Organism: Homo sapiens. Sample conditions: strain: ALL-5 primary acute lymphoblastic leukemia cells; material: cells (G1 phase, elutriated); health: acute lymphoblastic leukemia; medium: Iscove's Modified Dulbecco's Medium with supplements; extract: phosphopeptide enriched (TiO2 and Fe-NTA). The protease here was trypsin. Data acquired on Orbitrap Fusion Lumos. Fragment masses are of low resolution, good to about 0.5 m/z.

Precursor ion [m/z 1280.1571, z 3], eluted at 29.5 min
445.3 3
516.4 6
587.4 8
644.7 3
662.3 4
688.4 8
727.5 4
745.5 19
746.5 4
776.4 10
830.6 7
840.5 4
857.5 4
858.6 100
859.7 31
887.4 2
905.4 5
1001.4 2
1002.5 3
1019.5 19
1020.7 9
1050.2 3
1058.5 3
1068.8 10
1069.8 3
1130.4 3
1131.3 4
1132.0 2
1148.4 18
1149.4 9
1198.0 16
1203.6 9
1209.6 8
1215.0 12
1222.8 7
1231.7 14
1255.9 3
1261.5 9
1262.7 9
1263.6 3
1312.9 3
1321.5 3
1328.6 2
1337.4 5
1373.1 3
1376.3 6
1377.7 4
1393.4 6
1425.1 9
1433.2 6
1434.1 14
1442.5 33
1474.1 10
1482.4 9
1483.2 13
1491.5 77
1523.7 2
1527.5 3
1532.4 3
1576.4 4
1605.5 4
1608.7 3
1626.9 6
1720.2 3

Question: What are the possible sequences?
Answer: [+229.1629]-GASAATGIPLES[+79.9663]DEDS[+79.9663]NDNDNDIENENC[+57.0215]MHTN (confidence 0.99)

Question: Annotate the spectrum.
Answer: 445.3 [b3]; 516.4 [b4]; 587.4 [b5]; 662.3 [y5]; 688.4 [b6]; 727.5 [b7-H2O]; 745.5 [b7]; 746.5 [b7 13C]; 776.4 [y6]; 830.6 [a8]; 840.5 [b8-H2O]; 858.6 [b8]; 859.7 [b8 13C]; 887.4 [y7-H2O]; 905.4 [y7]; 1001.4 [y8-H2O]; 1002.5 [y8-NH3]; 1019.5 [y8]; 1058.5 [y17^2]; 1068.8 [b10 or b19-H3PO4^2]; 1130.4 [y9-H2O]; 1148.4 [y9]; 1149.4 [y9 13C]; 1261.5 [y10]; 1262.7 [y10 13C]; 1321.5 [y21^2]; 1442.5 [y23^2]; 1483.2 [b26-H3PO4^2]; 1532.4 [b26^2]; 1576.4 [y26^2]; 1605.5 [y13]; 1608.7 [b14]; 1626.9 [y27^2]

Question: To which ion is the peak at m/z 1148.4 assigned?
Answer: For m/z 1148.4, the assignment is y9: the last 9 residues (ENENCMHTN), charge 1+.

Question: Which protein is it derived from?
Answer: Ubiquitin carboxyl-terminal hydrolase 15 (USP15, Q9Y4E8), residues 950 to 981.

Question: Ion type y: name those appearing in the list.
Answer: y5, y6, y7, y8, y9, y10, y13, y17, y21, y23, y26 and y27.